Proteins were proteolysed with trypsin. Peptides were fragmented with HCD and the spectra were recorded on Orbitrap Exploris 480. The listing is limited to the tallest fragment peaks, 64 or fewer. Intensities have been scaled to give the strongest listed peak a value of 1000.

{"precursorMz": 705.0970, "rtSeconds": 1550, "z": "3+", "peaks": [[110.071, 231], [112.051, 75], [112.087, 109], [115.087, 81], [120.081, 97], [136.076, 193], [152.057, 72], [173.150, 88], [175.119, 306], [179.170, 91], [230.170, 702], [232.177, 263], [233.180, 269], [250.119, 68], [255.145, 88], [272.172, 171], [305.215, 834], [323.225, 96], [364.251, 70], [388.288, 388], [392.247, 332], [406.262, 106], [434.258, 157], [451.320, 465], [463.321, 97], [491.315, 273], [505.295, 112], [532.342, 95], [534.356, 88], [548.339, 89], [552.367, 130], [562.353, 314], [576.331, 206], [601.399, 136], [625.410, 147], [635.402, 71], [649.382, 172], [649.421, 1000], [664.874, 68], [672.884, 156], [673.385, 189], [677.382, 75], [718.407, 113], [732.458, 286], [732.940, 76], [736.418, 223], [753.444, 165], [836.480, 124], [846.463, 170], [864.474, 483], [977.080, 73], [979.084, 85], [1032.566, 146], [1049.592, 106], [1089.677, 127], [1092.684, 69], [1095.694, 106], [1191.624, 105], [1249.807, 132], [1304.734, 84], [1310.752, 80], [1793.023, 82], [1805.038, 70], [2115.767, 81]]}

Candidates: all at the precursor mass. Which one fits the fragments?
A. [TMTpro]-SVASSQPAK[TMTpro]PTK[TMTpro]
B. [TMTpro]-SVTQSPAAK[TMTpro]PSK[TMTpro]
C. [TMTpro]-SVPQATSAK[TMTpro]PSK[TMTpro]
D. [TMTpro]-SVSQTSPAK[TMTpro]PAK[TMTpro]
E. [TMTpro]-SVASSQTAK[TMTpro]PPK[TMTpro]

A ([TMTpro]-SVASSQPAK[TMTpro]PTK[TMTpro]).

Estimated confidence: 0.99
Explained peaks: 305.215: intact tag; 364.251: a1; 392.247: b1; 451.320: y1; 463.321: a2; 491.315: b2; 534.356: a3; 552.367: y2; 562.353: b3; 601.399: internal PAK[TMTpro]; 625.410: y6^2; 649.382: b4; 649.421: y3; 718.407: b5-H2O; 732.940: b9^2; 736.418: b5; 836.480: a6; 846.463: b6-H2O; 864.474: b6; 1032.566: b8; 1249.807: y6